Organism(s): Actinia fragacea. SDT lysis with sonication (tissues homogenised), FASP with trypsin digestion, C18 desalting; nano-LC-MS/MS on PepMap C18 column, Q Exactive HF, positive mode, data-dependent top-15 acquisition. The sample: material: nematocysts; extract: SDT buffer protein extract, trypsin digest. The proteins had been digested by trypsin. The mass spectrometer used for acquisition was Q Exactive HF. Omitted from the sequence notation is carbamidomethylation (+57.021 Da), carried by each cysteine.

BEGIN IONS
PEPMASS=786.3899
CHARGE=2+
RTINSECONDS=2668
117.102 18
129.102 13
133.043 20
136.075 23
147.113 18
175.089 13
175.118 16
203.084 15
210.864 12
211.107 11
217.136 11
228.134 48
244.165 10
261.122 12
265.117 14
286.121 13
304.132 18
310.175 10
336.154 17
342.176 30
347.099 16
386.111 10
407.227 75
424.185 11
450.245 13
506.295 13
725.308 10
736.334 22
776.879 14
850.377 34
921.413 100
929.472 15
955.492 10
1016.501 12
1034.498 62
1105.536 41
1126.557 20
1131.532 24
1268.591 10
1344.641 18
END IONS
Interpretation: VQNVDSPYYVPYK
Conf.: 99%
Modifications: none; Calculated mass: 1570.7668 Da; Intensity explained: 37%; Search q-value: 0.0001; Protein match: Adhesive plaque matrix protein 2-like (LOC116300819, A0A6P8IG08); Order not fixed by the main ion series: V1-Q2, P7-Y9
Fragment assignments: 129.102 y1-H2O | 136.075 Y immonium | 147.113 y1 | 211.107 b2-NH3 | 228.134 b2 | 310.175 y2 | 342.176 b3 | 407.227 y3 | 424.185 int PYY | 506.295 y4 | 929.472 y7 | 1016.501 y8 | 1131.532 y9 | 1344.641 y11